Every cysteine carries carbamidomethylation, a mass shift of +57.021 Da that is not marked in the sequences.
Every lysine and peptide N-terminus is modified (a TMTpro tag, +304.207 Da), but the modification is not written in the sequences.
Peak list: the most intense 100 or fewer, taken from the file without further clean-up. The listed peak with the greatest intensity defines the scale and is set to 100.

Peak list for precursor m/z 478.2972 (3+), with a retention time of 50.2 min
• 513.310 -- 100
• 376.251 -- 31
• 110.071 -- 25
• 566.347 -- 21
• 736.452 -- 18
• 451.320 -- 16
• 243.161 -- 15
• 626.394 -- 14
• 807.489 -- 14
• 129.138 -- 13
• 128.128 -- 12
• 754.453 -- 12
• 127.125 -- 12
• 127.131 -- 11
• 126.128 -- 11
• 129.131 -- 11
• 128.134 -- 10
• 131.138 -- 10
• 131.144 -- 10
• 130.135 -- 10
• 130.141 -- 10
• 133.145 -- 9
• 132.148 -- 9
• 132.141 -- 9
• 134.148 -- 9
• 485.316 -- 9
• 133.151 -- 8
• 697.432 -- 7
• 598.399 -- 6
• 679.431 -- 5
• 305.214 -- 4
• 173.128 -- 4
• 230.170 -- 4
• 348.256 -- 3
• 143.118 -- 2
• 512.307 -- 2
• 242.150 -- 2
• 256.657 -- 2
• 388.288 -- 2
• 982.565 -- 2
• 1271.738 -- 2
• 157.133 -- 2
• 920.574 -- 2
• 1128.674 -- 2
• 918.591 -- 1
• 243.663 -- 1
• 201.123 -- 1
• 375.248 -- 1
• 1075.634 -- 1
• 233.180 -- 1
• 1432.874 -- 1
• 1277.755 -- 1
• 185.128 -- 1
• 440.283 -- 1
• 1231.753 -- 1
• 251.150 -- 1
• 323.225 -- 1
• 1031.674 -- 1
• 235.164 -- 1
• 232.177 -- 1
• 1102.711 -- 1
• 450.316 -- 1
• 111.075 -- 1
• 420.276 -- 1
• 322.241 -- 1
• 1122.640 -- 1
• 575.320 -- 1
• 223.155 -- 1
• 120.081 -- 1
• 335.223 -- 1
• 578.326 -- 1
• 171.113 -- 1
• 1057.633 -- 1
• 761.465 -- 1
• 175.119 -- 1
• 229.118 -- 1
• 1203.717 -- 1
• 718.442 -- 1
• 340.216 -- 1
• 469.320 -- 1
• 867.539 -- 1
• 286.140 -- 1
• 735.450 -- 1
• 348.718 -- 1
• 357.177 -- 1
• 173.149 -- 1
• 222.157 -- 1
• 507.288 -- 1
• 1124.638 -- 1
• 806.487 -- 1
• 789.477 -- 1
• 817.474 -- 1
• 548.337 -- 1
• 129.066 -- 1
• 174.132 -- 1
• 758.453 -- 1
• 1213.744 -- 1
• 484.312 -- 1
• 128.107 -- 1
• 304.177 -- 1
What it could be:
  AHLAGLDK: 99%
Chemical formula: C52[13C]14H111N13[15N]4O17; Intensity explained: 89%; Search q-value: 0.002; Organism: Rattus norvegicus; Specificity: one end was not made by the enzyme; Order not shown by the fragments: none
Peak assignments:
110.071 → imm. H
111.075 → imm. H M+1
126.128 → reporter
127.125 → reporter
127.131 → reporter
128.128 → reporter
128.134 → reporter
129.066 → internal-AG
129.131 → reporter
129.138 → reporter
130.135 → reporter
130.141 → reporter
131.138 → reporter
131.144 → reporter
132.141 → reporter
132.148 → reporter
133.145 → reporter
133.151 → reporter
134.148 → reporter
143.118 → internal-GL-CO
157.133 → internal-LA-CO
171.113 → internal-GL
185.128 → internal-LA
201.123 → internal-LD-CO
223.155 → internal-HL-CO
229.118 → internal-LD
242.150 → internal-LAG
251.150 → internal-HL
286.140 → internal-GLD
305.214 → tag ion
340.216 → y(3)^2
348.256 → a(1)
357.177 → internal-AGLD
376.251 → b(1)
451.320 → y(1)
485.316 → a(2)
513.310 → b(2)
548.337 → y(2)-H2O
566.347 → y(2)
598.399 → a(3)
626.394 → b(3)
679.431 → y(3)
697.432 → b(4)
718.442 → y(4)-H2O
736.452 → y(4)
754.453 → b(5)
789.477 → y(5)-H2O
807.489 → y(5)
867.539 → b(6)
920.574 → y(6)
982.565 → b(7)
1057.633 → y(7)
1432.874 → prec

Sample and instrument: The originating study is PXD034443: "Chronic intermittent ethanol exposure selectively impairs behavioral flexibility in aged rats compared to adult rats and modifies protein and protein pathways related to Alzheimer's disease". The sample originates from Rattus norvegicus. Conditions of this sample: material: hippocampus; time: young adult (8 weeks old at start); tmt mix: ethanol gavage and water gavage rats; fraction: 8. Proteins were subjected to digestion with trypsin. Run on Q Exactive HF.